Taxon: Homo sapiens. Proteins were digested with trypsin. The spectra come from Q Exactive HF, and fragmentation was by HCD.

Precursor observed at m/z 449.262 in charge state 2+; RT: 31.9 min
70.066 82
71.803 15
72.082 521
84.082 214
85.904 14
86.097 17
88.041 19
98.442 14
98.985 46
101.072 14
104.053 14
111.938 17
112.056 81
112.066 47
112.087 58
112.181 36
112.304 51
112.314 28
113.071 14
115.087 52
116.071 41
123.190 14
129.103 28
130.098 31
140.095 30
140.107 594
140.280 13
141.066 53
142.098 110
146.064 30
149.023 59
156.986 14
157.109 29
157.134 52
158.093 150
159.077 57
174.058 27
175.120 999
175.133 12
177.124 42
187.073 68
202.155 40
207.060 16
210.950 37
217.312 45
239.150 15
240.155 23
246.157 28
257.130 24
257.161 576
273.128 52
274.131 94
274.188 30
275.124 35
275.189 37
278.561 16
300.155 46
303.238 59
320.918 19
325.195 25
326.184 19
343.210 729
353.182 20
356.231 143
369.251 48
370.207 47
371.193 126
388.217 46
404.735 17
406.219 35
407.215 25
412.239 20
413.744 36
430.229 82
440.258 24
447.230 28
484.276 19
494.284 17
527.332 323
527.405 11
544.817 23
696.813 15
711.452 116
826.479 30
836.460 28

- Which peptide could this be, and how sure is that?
  ADK[+56.0262]K[+56.0262]PAR
Conf.: 0.90

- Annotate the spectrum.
  70.066 (P immonium), 88.041 (D immonium), 112.087 (R-NH3 immonium), 157.109 (y1-H2O), 158.093 (y1-NH3), 159.077 (a2), 175.120 (y1), 187.073 (b2), 246.157 (y2), 300.155 (internal DK[+56.0262]), 326.184 (y3-NH3), 343.210 (y3), 353.182 (b3-H2O), 356.231 (y5^2), 369.251 (internal K[+56.0262]K[+56.0262]), 371.193 (b3), 404.735 (y6-H2O^2), 413.744 (y6^2), 440.258 (parent-H2O^2), 484.276 (internal DK[+56.0262]K[+56.0262]), 527.332 (y4), 711.452 (y5), 826.479 (y6)

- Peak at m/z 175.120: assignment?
  What appears at m/z 175.120 is y1, namely the last residue (R), charge 1+.

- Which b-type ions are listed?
  b2 and b3.

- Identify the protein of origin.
  Histone H1.10 (H1-10, Q92522), residues 157 to 163.

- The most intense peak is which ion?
  What appears at m/z 175.120 is y1, namely the last residue (R), charge 1+.